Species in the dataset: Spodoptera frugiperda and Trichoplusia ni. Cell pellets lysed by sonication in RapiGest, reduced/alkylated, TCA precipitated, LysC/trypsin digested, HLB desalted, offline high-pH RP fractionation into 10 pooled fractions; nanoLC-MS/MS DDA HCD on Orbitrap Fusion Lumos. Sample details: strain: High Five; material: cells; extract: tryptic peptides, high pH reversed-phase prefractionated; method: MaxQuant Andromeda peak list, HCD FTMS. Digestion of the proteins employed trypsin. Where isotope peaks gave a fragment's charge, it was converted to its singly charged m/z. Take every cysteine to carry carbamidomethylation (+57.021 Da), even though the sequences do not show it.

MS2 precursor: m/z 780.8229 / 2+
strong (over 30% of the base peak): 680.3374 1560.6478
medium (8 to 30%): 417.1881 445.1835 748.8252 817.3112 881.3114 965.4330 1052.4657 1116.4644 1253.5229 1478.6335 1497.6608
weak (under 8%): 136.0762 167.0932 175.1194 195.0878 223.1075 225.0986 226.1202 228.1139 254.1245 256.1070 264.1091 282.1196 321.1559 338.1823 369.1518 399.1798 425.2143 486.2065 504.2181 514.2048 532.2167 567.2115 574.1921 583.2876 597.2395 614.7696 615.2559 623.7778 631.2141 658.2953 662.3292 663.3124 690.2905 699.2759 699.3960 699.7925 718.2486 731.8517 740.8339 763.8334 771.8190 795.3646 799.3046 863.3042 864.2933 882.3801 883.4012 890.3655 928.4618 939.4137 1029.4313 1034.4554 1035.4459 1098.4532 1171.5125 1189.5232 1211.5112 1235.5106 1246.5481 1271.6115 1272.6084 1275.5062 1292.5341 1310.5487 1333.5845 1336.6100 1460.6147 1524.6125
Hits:
* YSGHSM[+15.9949]SDPGTSYR	99%
Molecular formula: C64H93N19O25S
Monoisotopic mass: 1559.6311 Da
Precursor mass error: +0.1 ppm
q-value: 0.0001
Neutral mass: 1559.631 Da
Labelled peaks: y6 at 680.3374, precursor at 1560.6478, y10-CH4SO at 1052.4657, y10 at 1116.4644, a4 at 417.1881, precursor-CH4SO(2+) at 748.8252, b8-CH4SO at 817.3112, b8 at 881.3114, y9-CH4SO at 965.4330, b4 at 445.1835, y11 at 1253.5229, y12 at 1310.5487, b5 at 532.2167, precursor-H2O(2+) at 771.8190, y11-CH4SO at 1189.5232, y9 at 1029.4313, internal GH at 195.0878, internal GH-CO at 167.0932, y7 at 795.3646, y13-CH4SO at 1333.5845, b8-H2O at 863.3042, y1 at 175.1194, internal SGH at 282.1196, y6-NH3 at 663.3124, y11-H2O at 1235.5106, a5 at 504.2181, b5-H2O at 514.2048, Y immonium at 136.0762, y10-H2O at 1098.4532, b6-CH4SO at 615.2559, y3 at 425.2143, y12-H2O at 1292.5341, internal HS at 225.0986, y12-CH4SO at 1246.5481, a2 at 223.1075, y6-H2O at 662.3292, y5 at 583.2876, internal SGH-H2O at 264.1091, y2 at 338.1823, y13-H2O(2+) at 690.2905, internal SGHS at 369.1518, y2-NH3 at 321.1559